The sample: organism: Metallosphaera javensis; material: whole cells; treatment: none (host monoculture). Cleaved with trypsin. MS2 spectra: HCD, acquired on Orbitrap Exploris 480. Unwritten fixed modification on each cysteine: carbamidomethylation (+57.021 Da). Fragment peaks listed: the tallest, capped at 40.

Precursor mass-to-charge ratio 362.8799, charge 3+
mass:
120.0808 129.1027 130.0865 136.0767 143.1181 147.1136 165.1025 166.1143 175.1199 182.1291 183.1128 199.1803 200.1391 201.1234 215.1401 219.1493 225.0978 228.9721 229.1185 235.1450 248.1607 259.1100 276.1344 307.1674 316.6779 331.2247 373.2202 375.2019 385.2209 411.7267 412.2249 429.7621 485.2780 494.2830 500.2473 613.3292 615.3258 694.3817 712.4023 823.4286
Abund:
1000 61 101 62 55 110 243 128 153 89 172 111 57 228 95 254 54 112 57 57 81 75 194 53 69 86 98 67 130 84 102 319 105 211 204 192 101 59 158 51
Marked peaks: 175.1199 -> y1+; 331.2247 -> y2+; 166.1143 -> y2++; 316.6779 -> y5++; 373.2202 -> y6++; 429.7621 -> y7++; 494.2830 -> y8++; 229.1185 -> b2+; 615.3258 -> y5-NH3+; 485.2780 -> y8-H2O++; 201.1234 -> a2+
Proposed peptides:
* VEIISVDRR - 0.99
Modifications: none
Molecular formula: C46H83N15O15
Intensity explained: 28%
Bonds covered: 6 of 8
Order not shown by the fragments: S5-D7